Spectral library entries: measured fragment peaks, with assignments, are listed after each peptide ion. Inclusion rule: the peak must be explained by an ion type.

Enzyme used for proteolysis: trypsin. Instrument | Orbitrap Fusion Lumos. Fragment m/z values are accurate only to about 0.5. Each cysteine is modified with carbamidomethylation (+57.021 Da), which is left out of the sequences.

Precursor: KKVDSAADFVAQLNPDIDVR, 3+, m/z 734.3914
274.31=27 <y2>
502.29=24 <y4>
531.50=19 <b10++>
617.35=24 <y5>
631.17=35 <b12++>
714.48=100 <y6>
715.35=23 <y6 M+1>
815.33=33 <b8>
828.41=90 <y7>
941.50=62 <y8>
962.54=51 <b9>
1061.64=60 <b10>
1069.65=41 <y9>
1132.62=47 <b11>
1140.61=49 <y10>
1260.73=25 <b12>
1355.78=17 <b13-H2O>
Match probability: 99%

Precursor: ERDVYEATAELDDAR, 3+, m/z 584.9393
175.22=4 <y1>
201.22=9 <b3++>
246.30=30 <y2>
361.27=13 <y3>
396.74=10 <b6++>
401.28=4 <b3>
432.40=9 <b7++>
472.42=8 <y9-H2O++ or a4>
473.94=26 <b8-H2O++>
476.32=41 <y4>
500.37=20 <b4>
509.51=17 <b9-H2O++>
518.32=4 <b9++>
579.30=26 <precursor-H2O+++>
589.40=75 <y5>
645.41=6 <b5-H2O>
663.38=39 <b5>
700.39=19 <y6-H2O>
718.43=100 <y6>
734.56=7 <y13++>
764.43=10 <a6>
774.45=8 <b6-H2O>
789.47=75 <y7>
792.40=84 <b6>
845.47=6 <b7-H2O>
863.44=69 <b7>
890.48=39 <y8>
946.48=40 <b8-H2O>
961.51=14 <y9>
964.47=30 <b8>
1017.53=6 <b9-H2O>
1035.50=21 <b9>
1090.56=4 <y10>
1146.59=8 <b10-H2O>
1164.57=26 <b10>
Match probability: 99%

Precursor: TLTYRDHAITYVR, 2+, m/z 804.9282
175.09=14 <y1>
187.25=5 <a2>
215.19=4 <b2>
420.25=3 <y3-NH3>
437.24=3 <y3>
479.91=9 <b8++>
521.37=4 <y4-NH3>
538.28=8 <y4>
539.42=2 <y4 M+1>
578.03=19 <b10-H2O++>
586.93=12 <b10++>
635.43=4 <b5>
651.47=8 <y5>
668.45=13 <b11++>
698.12=9 <y11++>
717.94=10 <b12++>
722.46=10 <y6>
732.40=3 <b6-H2O>
750.46=38 <b6>
796.28=100 <precursor-H2O++>
842.45=4 <y7-NH3>
859.47=58 <y7>
887.58=6 <b7>
956.49=7 <y8-H2O>
958.56=8 <b8>
974.54=23 <y8>
1054.67=4 <b9-NH3>
1071.66=16 <b9>
1113.68=9 <y9-NH3>
1154.68=8 <b10-H2O>
1172.74=5 <b10>
1276.74=10 <y10-NH3>
1335.76=10 <b11>
1377.77=14 <y11-NH3>
1406.84=21 <a12>
1416.85=2 <b12-H2O>
1434.79=27 <b12>
Match probability: 99%